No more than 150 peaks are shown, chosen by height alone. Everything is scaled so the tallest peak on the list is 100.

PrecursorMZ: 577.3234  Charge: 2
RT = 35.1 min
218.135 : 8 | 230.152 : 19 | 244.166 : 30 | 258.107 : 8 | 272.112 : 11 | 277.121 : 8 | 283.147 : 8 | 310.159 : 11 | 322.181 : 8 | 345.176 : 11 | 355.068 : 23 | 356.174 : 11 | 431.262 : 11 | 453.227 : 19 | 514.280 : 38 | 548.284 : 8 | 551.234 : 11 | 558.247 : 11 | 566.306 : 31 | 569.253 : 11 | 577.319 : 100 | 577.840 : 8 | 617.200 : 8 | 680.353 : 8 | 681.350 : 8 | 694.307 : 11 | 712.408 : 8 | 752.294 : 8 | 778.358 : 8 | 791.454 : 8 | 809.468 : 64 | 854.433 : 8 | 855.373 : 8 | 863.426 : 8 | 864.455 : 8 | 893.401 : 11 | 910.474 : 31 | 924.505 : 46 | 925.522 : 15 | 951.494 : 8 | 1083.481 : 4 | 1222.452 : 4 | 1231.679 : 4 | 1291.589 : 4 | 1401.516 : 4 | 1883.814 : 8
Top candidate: TKDPFAHLPK 0.90
Mods: none
Calculated mass: 1152.6291 Da
Precursor mass error: +2.7 ppm
Backbone bonds with an ion: 4 of 9
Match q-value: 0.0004
Precursor neutral mass: 1152.632 Da
Stretches of unproven order: T1-K2, F5-L8, P9-K10
Interpreted peaks:
230.152,b2
244.166,y2
345.176,b3
356.174,internal-FAH
453.227,internal-PFAH
566.306,internal-PFAHL
577.319,prec++
712.408,y6
809.468,y7
910.474,b8
924.505,y8

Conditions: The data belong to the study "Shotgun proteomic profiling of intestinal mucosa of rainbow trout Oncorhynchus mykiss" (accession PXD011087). Biological source: Oncorhynchus mykiss. The sample: material: posterior intestinal mucosa; treatment: Yersinia ruckeri biotype 1 (CSF007-82) bath exposure; time: 3 days post exposure; extract: FASP tryptic digest. Enzyme: trypsin. Acquisition instrument: TripleTOF 5600.